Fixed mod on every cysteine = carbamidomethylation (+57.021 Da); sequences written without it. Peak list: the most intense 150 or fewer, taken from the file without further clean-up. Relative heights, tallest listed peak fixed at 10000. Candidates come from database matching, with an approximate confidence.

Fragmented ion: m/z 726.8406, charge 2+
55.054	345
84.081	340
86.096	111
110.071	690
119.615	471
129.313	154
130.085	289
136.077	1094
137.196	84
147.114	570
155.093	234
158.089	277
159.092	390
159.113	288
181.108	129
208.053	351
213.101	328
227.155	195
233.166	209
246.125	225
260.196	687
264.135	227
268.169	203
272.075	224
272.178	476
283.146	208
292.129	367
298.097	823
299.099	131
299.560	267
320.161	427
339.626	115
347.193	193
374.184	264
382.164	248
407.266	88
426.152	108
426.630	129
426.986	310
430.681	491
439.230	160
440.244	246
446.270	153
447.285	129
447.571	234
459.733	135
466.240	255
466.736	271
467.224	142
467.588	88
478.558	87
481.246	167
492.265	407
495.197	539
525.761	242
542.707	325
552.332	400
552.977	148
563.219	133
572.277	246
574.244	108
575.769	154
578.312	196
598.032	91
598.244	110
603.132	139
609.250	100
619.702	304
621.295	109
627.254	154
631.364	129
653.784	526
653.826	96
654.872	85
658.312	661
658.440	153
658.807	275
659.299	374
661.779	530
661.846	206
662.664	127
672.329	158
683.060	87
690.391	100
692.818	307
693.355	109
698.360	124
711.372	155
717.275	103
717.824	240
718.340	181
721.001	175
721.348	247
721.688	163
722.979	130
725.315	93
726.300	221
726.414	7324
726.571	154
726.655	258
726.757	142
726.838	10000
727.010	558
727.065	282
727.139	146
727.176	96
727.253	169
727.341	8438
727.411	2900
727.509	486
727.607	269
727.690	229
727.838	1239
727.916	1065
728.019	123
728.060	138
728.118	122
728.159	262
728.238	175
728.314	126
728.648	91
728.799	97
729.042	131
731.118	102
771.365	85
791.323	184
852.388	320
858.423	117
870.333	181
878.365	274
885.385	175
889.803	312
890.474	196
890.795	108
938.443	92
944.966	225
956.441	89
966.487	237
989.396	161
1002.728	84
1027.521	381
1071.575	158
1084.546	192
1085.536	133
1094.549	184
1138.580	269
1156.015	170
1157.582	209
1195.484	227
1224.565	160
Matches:
1. HCAGHDLSEWLK: almost certain, 99%
Mods: only the fixed ones
Theoretical neutral mass: 1451.6616 Da
Precursor mass error: +3.5 ppm
Share of listed intensity explained: 29%
Backbone bonds with an ion: 11 of 11
Species: Equus caballus
Observed mass: 1451.667 Da
Order not shown by the fragments: none
Ion assignments: 726.838 is p^2, 298.097 is b2, 110.071 is imm H, 260.196 is y2, 658.312 is y11^2, 147.114 is y1, 495.197 is b9-18^2, 653.784 is b11^2, 430.681 is b8-18^2, 159.092 is imm W, 1027.521 is y8, 84.081 is imm K-17, 130.085 is y1-17, 878.365 is b8, 717.824 is p-18^2, 890.474 is y7, 1084.546 is y9, 791.323 is b7, 718.340 is p-17^2, 989.396 is b9-18, 446.270 is y3, 563.219 is b5, 299.099 is b2 iso1, 339.626 is b6^2, 86.096 is imm L/I, 426.152 is b4

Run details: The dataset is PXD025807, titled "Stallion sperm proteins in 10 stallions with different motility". Origin (species): Equus caballus. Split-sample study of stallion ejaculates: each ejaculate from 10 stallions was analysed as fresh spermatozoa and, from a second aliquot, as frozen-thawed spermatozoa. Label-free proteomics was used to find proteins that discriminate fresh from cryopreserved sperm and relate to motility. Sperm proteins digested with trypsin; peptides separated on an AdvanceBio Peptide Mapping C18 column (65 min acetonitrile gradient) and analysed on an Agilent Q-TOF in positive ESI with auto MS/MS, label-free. Sample conditions: material: spermatozoa; method: reversed-phase UHPLC, positive ESI, Q-TOF, auto MS/MS, label-free. Protease used: trypsin. Fragmentation = CID.